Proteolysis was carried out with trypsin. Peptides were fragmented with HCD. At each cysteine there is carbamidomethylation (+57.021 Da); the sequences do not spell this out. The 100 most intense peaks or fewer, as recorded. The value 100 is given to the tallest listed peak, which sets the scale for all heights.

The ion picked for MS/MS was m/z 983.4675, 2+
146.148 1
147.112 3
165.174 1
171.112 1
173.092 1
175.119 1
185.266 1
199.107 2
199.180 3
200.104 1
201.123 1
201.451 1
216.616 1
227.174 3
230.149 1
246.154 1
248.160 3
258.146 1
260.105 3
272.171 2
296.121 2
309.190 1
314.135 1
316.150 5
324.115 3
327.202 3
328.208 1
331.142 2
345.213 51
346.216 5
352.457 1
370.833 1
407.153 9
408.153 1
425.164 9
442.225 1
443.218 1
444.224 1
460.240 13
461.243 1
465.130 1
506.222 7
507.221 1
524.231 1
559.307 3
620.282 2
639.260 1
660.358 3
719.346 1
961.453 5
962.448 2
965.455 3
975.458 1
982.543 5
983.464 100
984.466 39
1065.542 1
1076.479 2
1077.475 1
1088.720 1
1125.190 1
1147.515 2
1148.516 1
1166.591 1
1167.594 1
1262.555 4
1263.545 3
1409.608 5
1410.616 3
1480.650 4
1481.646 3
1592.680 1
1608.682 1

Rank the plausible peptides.
IIMQAFDADGNAVMNEAR
Chance of being right: 90%

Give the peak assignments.
* 983.464 = prec²⁺
* 1409.608 = y_13
* 961.453 = y_9
* 1262.555 = y_12
* 1480.650 = y_14
* 1410.616 = y_13+i
* 227.174 = b_2
* 199.180 = a_2
* 1481.646 = y_14+i
* 1076.479 = y_10
* 1147.515 = y_11
* 620.282 = y_5
* 1148.516 = y_11+i
* 175.119 = y_1
* 1077.475 = y_10+i
* 719.346 = y_6
* 1608.682 = y_15
* 246.154 = y_2

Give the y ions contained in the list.
y1, y2, y5, y6, y9, y10, y11, y12, y13, y14 and y15.

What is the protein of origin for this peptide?
Lipoprotein (B9G79_09185, A0A1Z3N8E2, Bdellovibrio bacteriovorus), residues 134 to 151.

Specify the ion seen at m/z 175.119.
m/z 175.119: y_1, the last residue (R), charge 1+.

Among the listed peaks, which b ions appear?
b2.